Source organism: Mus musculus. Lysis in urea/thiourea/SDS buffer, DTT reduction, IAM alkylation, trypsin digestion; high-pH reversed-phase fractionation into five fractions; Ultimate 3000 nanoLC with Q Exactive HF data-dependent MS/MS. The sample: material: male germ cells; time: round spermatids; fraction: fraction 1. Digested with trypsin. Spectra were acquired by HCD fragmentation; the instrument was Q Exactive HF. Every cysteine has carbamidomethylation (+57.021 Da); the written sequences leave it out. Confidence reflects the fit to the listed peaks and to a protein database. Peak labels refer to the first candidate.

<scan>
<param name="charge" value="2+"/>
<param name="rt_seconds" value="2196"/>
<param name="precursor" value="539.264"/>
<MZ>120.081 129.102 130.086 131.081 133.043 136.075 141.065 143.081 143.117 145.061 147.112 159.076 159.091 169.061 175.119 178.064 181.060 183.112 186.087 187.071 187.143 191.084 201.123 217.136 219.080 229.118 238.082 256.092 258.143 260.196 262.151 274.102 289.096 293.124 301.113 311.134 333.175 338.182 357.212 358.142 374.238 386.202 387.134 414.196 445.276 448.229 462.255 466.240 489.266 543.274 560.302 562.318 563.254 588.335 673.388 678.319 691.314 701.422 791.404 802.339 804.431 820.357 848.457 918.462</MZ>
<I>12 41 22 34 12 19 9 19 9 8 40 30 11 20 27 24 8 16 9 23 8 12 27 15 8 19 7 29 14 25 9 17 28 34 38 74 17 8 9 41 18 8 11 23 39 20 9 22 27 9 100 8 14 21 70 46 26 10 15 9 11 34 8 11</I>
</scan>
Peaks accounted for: y1 +K (147.112), y2 +L (260.196), y3 +N (374.238), y4 +A (445.276), y5 +D (560.302), y6 +I (673.388), y7 +M (804.431), b2 +EG (187.071), b3 +S (274.102), y1-H2O (129.102), y1-NH3 (130.086), y3-NH3 (357.212), y5-NH3 (543.274), b2-H2O (169.061), b3-H2O (256.092), b4-H2O (387.134), a2 (159.076), internal DAN (301.113), internal IDAN (414.196)
Putative IDs:
* EGSMIDANLK	0.99
PTMs: none | Matched intensity: 41% | Cleavages seen: 8 of 9 | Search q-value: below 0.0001 | Precursor neutral mass: 1076.513 Da